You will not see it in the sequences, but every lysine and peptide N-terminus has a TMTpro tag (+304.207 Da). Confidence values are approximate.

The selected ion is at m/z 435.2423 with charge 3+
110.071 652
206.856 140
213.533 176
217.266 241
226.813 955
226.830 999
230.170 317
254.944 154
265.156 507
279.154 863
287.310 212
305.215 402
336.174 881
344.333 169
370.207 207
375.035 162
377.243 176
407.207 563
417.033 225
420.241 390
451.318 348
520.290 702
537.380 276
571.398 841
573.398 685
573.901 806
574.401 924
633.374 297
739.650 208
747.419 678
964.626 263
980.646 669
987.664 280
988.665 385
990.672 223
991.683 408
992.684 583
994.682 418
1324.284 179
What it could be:
1) N[+0.9840]HNLIMTR - 0.99
Formula: C49[13C]7H95N15[15N]2O16S
Calculated monoisotopic mass: 1302.7039 Da
Matched intensity: 31%
Neutral mass: 1302.705 Da
Order not fixed by the main ion series: M6-R8
Peak identities: 110.071 = immonium H | 279.154 = b(2)++ | 305.215 = tag ion | 336.174 = b(3)++ | 407.207 = y(3) | 420.241 = b(1) | 520.290 = y(4) | 633.374 = y(5) | 747.419 = y(6)

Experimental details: Peptides were generated by digestion with trypsin. The spectra were recorded on Orbitrap Fusion Lumos.